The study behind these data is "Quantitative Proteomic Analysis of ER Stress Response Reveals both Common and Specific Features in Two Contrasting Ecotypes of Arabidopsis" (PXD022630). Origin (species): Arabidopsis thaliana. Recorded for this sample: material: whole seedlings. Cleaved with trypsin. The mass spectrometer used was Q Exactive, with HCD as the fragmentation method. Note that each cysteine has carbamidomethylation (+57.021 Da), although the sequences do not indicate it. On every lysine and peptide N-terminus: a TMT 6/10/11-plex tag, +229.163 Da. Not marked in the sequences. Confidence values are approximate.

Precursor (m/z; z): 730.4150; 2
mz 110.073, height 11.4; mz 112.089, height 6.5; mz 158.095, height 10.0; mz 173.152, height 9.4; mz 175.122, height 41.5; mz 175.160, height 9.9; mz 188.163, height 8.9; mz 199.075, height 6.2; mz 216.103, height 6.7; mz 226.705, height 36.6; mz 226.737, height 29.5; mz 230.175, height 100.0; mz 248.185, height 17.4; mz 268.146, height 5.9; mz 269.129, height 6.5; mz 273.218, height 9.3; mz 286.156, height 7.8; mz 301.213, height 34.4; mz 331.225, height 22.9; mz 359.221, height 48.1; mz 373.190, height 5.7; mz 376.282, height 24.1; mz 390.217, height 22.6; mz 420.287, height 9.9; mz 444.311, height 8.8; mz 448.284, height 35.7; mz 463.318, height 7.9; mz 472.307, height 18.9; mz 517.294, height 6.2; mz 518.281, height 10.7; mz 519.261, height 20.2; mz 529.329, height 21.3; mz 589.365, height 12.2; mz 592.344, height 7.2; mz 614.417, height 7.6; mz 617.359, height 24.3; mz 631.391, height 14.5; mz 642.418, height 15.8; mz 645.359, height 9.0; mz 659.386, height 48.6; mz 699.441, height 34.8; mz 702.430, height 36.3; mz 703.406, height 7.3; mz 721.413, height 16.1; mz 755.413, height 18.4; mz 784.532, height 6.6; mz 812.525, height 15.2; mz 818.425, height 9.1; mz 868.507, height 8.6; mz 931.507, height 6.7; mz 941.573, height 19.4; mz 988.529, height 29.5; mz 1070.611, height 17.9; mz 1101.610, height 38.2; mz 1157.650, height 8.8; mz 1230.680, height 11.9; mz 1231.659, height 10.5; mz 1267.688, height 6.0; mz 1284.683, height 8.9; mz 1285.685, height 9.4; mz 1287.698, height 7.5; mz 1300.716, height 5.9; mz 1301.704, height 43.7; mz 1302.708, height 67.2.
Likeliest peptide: ELGLGLEESQR - 99%
Calculated monoisotopic mass: 1458.7881 Da
Mass error: +18.7 ppm
Intensity explained: 47%
Neutral mass: 1458.815 Da
Matched peaks: 175.12: y1 | 390.22: y3 | 519.26: y4 | 818.43: y7 | 931.51: y8 | 988.53: y9 | 1101.61: y10 | 359.22: b1 | 472.31: b2 | 529.33: b3 | 642.42: b4 | 699.44: b5 | 812.53: b6 | 941.57: b7 | 1070.61: b8 | 1157.65: b9 | 158.10: y1-NH3 | 286.16: y2-NH3 | 373.19: y3-NH3 | 1267.69: b10-H2O | 331.23: a1 | 444.31: a2 | 614.42: a4 | 784.53: a6 | 721.41: prec-H2O^2 | 112.09: R-NH3 immonium | 230.18: whole tag